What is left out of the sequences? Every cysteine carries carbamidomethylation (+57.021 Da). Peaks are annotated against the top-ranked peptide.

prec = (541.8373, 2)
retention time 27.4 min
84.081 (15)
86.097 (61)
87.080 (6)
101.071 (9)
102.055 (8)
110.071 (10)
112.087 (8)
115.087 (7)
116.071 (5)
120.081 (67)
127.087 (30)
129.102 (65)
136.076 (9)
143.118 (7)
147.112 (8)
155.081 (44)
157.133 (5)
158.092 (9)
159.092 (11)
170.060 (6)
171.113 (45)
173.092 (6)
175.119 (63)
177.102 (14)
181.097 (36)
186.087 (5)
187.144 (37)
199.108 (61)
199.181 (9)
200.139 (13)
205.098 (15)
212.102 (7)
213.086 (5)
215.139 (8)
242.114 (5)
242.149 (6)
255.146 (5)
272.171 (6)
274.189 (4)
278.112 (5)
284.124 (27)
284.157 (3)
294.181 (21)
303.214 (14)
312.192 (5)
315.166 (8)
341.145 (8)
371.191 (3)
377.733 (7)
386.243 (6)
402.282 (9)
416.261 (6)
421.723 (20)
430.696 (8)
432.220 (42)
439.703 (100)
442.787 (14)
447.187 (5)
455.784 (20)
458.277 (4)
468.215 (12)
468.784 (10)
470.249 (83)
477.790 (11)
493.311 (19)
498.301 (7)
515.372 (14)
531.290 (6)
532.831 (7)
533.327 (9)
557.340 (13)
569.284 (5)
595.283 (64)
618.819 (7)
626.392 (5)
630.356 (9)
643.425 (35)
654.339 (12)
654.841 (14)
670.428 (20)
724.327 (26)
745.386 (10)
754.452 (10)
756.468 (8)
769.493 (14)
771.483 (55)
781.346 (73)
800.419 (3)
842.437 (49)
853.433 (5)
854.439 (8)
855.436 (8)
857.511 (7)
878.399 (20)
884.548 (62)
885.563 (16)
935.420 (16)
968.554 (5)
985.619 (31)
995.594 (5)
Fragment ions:
147.112: y1
303.214: y2
402.282: y3
515.372: y4
643.425: y5
771.483: y6
386.243: y6²⁺
442.787: y7²⁺
985.619: y8
493.311: y8²⁺
199.108: b2
312.192: b3
468.784: b8²⁺
129.102: y1-H2O
626.392: y5-NH3
754.452: y6-NH3
377.733: y6-NH3²⁺
181.097: b2-H2O
294.181: b3-H2O
171.113: a2
532.831: p-H2O²⁺
533.327: p-NH3²⁺
84.081: imm(K-NH3)
86.097: imm(L/I)
101.071: imm(Q)
112.087: imm(R-NH3)
Best hit: PTIQQLVRK (prob. 0.99)
Mods: none | Chemical formula: C48H87N15O13 | Mass error: -0.7 ppm | Explained intensity: 31% | Neutral mass: 1081.660 Da | Order not fixed by the main ion series: none
Further peaks fit a co-eluting peptide: FGPGEYGAER (2+), giving y1 175.119, b2 205.098, y4 432.220, y5 595.283, y6 724.327, y7 781.346, y8 878.399, y9 935.420

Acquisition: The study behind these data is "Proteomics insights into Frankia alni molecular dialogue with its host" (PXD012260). The sample derives from Frankia alni ACN14a. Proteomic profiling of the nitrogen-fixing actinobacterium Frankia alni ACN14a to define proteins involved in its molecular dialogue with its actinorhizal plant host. Digestion of the proteins employed trypsin. The instrument used was Q Exactive.